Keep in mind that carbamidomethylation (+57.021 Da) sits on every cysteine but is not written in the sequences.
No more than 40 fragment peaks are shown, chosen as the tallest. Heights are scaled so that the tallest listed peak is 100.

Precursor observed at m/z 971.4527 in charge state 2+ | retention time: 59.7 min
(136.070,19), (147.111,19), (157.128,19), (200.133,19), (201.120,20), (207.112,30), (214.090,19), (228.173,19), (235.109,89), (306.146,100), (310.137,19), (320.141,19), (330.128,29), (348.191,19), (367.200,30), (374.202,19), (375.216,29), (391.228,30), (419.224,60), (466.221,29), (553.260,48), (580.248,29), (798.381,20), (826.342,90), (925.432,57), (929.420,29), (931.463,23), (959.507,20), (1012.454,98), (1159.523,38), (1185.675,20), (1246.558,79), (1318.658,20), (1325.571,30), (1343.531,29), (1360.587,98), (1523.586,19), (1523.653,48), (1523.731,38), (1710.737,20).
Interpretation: AYALYNSFSVGSEADGYK (confident)
Modified residues: none | Formula: C88H124N20O30 | Calculated mass: 1940.8792 Da | Error: +6.0 ppm | Bond coverage: 12 of 17 | Observed mass: 1940.891 Da | Order not shown by the fragments: A1-Y2, G11-E13, A14-D15, G16-Y17
Fragment matches: 147.111 [y1] | 367.200 [y3] | 553.260 [y5] | 826.342 [y8] | 925.432 [y9] | 1012.454 [y10] | 1159.523 [y11] | 1246.558 [y12] | 1360.587 [y13] | 1523.653 [y14] | 235.109 [b2] | 306.146 [b3] | 419.224 [b4] | 207.112 [a2] | 348.191 [int YAL]

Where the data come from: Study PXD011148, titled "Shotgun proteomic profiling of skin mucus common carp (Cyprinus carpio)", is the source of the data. The biological material was derived from Cyprinus carpio. Conditions of this sample: material: skin mucus; treatment: Ichthyophthirius multifiliis exposure by cohabitation; time: 1 day post-exposure; group: exposed 1 day. Proteolysis: trypsin. Spectra were acquired on TripleTOF 5600.